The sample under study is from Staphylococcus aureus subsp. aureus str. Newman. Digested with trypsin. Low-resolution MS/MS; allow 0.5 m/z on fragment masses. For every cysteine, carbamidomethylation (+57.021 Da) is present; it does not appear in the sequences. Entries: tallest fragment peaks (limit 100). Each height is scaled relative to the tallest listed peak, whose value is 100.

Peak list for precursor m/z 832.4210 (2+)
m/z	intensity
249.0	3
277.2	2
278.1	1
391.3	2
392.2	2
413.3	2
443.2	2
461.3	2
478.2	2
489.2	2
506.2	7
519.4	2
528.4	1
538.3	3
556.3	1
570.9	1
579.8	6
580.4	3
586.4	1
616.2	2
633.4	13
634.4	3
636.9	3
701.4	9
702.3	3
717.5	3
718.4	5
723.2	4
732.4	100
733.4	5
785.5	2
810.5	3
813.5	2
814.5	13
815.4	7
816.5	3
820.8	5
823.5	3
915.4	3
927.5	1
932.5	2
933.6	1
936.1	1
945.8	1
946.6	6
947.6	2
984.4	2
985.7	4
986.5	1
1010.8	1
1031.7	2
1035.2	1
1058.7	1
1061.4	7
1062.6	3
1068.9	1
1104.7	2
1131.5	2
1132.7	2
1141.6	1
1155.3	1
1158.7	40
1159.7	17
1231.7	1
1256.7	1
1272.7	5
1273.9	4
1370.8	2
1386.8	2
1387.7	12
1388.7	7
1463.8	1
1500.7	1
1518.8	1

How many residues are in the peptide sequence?
Residues: 14.

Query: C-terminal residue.
Lysine, i.e. K.

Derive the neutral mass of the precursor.
1662.827 Da, obtained as 2 × (m/z − 1.00728).

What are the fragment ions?
y3 = 391.3, y4 = 519.4, y5 = 633.4, y6 = 732.4, y8 = 946.6, y10 = 1158.7, y10^2 = 579.8, y11 = 1272.7, y11^2 = 636.9, y12 = 1387.7, b4 = 506.2, b6 = 718.4, b12 = 1386.8, b4-17 = 489.2, b6-17 = 701.4, b7-18 = 813.5, b7-17 = 814.5, b8-17 = 915.4, a2 = 249.0, precursor-18^2 = 823.5, y5 isotope = 634.4, b6-17 isotope = 702.3, y6 isotope = 733.4, y8 isotope = 947.6, y10 isotope = 1159.7, y12 isotope = 1388.7

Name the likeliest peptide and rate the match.
YIDNPDITVNQLMK, probability 99%

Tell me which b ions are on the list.
b4, b6 and b12.